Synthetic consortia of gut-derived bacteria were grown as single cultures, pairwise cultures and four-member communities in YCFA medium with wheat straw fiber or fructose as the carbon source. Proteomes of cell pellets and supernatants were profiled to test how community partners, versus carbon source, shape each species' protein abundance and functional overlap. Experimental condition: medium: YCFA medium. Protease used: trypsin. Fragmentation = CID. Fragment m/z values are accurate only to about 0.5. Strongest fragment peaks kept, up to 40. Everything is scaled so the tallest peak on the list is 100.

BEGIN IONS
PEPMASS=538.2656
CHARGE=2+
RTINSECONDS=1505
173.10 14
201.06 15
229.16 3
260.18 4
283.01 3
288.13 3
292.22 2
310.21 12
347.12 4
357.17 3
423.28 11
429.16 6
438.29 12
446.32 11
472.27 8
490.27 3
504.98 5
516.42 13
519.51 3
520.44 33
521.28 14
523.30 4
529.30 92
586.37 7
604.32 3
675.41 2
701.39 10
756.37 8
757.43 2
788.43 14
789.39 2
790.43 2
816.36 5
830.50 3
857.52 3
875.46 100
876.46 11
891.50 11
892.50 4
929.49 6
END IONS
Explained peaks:
173.10 → a2
201.06 → b2
288.13 → b3
438.29 → y8^2
472.27 → y4 or b5-H2O
490.27 → b5
529.30 → precursor-H2O^2
604.32 → b6
701.39 → y6 or b7
788.43 → y7
789.39 → y7+i
816.36 → b8
857.52 → y8-H2O
875.46 → y8
876.46 → y8+i
929.49 → b9
Peptide call: SLSSDNPDLK, probability 99%
Mods: none | Chemical formula: C44H74N12O19 | Monoisotopic mass: 1074.5193 Da | Share of listed intensity explained: 64% | Cleavages seen: 6 of 9 | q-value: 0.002 | Protein: Condensation domain-containing protein (SAMN02745229_02180, A0A1M5ZDZ8) | Taxon: Butyrivibrio fibrisolvens | Cleavage: one end was not made by the enzyme